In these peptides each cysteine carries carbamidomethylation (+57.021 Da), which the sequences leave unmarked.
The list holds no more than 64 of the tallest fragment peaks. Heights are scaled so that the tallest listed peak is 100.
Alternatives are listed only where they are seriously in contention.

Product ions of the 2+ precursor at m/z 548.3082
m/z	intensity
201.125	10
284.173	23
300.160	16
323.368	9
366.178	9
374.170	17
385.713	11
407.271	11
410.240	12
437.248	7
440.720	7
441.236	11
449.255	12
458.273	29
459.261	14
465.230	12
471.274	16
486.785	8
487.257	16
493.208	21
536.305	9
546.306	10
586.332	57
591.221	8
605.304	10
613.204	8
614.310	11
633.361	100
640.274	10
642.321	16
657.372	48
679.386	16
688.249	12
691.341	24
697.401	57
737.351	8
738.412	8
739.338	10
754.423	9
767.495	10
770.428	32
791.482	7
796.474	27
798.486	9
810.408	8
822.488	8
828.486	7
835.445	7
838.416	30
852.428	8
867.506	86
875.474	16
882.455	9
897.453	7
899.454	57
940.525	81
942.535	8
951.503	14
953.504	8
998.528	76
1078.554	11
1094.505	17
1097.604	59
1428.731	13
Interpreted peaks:
201.125	a2
284.173	y2
300.160	b3
614.310	b6
679.386	y6-18
697.401	y6
796.474	y7
867.506	y8
Top hit: N[Deamidated]LAVSQVVHK
Assignment confidence: high, 85%
Lower-ranked matches: none of these (very low, 15%)
Molecular formula: C48H82N14O15; Calculated monoisotopic mass: 1094.6084 Da; Error: -6.0 ppm; Cleavages seen: 5 of 9; Protein's organism: Homo sapiens

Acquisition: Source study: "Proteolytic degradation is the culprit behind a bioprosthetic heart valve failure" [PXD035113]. The sample originates from Homo sapiens. The digestion used trypsin. Mass spectrometer used: maXis.